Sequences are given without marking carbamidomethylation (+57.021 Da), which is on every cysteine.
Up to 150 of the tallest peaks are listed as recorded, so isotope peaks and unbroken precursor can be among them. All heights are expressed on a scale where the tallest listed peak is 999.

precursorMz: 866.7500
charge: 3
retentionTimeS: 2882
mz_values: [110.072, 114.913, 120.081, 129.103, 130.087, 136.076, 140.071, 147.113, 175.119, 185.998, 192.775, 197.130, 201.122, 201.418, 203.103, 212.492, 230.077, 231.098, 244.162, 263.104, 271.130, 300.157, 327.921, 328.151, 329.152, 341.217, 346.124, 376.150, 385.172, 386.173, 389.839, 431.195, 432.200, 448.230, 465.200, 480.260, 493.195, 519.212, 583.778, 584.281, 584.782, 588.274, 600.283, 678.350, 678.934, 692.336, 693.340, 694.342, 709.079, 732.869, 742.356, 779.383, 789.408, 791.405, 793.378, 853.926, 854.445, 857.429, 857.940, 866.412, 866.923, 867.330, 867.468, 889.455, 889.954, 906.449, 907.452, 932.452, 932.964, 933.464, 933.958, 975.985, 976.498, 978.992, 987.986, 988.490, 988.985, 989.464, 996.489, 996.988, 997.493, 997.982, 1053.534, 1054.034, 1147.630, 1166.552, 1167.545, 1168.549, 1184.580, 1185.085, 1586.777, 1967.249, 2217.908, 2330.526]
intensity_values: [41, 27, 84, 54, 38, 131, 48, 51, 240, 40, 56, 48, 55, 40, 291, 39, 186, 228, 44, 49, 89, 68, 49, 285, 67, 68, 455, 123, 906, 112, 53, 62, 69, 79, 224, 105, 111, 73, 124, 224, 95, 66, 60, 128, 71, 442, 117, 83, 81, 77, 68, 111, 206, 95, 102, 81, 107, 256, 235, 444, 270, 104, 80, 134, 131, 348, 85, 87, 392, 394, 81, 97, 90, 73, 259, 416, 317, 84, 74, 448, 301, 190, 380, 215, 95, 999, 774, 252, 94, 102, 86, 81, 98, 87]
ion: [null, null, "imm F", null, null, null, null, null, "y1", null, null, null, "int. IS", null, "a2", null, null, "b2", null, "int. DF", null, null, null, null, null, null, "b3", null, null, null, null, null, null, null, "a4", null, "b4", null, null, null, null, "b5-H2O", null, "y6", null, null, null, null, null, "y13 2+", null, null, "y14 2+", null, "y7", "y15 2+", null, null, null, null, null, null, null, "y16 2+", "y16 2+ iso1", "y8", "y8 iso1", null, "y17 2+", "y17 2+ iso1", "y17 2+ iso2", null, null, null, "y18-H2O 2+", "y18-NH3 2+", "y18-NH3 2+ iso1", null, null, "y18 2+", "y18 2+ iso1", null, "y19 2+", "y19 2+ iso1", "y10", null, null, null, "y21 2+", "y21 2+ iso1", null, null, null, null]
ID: TEDFIQSAEISN[Deamidated]DLKIDSSTVER
Reliability: 0.99
Mods: deamidation on N12
Theoretical neutral mass: 2597.2344 Da
Precursor mass error: -2.4 ppm
Matched intensity: 42%
Cleavages seen: 14 of 22
Protein match: Ataxin-1 (ATXN1, P54253)
Position in protein: 595-617
Residues whose order the peaks leave open: T1-E2, S11-D13, L14-K15, S18-E22

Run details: The biological source of the sample is Homo sapiens. The protease here was trypsin. For these spectra the fragmentation method was HCD.